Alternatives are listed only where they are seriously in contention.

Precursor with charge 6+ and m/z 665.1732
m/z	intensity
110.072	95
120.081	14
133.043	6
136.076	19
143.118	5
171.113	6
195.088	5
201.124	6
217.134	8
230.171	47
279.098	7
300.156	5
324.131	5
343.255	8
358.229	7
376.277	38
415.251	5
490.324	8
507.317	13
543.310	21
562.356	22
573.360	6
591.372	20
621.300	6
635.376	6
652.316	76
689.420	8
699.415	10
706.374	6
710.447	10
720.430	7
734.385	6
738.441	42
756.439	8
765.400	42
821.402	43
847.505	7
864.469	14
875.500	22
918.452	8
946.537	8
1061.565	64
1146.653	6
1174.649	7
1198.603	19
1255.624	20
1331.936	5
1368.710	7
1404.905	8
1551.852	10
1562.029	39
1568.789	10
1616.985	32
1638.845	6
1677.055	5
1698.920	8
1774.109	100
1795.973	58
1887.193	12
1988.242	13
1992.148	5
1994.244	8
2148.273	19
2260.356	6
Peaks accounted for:
376.277  y1 +K(tmt)
562.356  y2 +W
699.415  y3 +H
756.439  y4 +G
1198.603  y8
1255.624  y9 +G
1368.710  y10 +L
1568.789  y12 +AE
358.229  b1 +(tmt)-Q
415.251  b2 +G
543.310  b3 +Q
706.374  b4 +Y
821.402  b5 +D
918.452  b6 +P
300.156  internal GLE
110.072  immonium H
133.043  immonium C(cam)
136.076  immonium Y
230.171  cleaved tag
Shortlist:
1. (tmt)-QGQYDPPPGASNILGLEASGHVAELGPGC(cam)QGHWK(tmt) (0.90)
Modified residues: a TMT 6/10/11-plex tag on the N-terminus, carbamidomethylation on C29 and a TMT 6/10/11-plex tag on K34 | Formula: C170[13C]8H271N47[15N]2O53S | Theoretical neutral mass: 3984.9947 Da | Error: +0.2 ppm | Matched intensity: 34% | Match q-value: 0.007 | Neutral mass: 3984.996 Da | Order not fixed by the main ion series: P7-V22, A23-E24, P27-Q30

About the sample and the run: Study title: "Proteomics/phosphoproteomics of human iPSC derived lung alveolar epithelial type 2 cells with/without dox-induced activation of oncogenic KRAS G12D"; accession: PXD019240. Origin (species): Homo sapiens. Proteins were proteolysed with trypsin. Instrument of acquisition: Q Exactive HF-X. These are deconvoluted peaks, so an ion of higher charge, the precursor included, can appear at its 1+ m/z.